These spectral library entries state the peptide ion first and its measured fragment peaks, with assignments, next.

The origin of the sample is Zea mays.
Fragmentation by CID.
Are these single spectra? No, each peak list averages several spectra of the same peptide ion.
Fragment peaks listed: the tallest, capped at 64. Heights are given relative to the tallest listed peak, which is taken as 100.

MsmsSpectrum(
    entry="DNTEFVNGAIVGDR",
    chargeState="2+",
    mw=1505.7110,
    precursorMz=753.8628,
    peaks={
    801.411: (100, "y8"),
    900.480: (64, "y9"),
    1047.541: (51, "y10"),
    687.367: (43, "y7"),
    544.279: 36,
    607.227: (31, "b5"),
    460.159: (30, "b4"),
    1046.458: 25,
    886.429: 24,
    442.150: (24, "b4-H2O"),
    745.346: (23, "parent-NH3++"),
    446.227: (22, "y4"),
    744.851: (21, "parent-H2O++"),
    347.161: (21, "y3"),
    688.282: (21, "b6-H2O"),
    559.312: (20, "y5"),
    508.283: 19,
    313.106: (19, "b3-H2O"),
    765.411: 18,
    706.292: (17, "b6"),
    630.347: (16, "y6"),
    331.117: (14, "b3"),
    771.403: 14,
    689.270: (13, "b6-NH3"),
    697.325: 13,
    590.201: (13, "b5-NH3"),
    1176.581: (12, "y11"),
    589.218: (11, "b5-H2O"),
    443.138: (11, "b4-NH3"),
    595.313: 10,
    310.144: 10,
    777.326: 9,
    579.229: (9, "a5"),
    948.397: (8, "b9")
}
)
Estimated confidence: 99%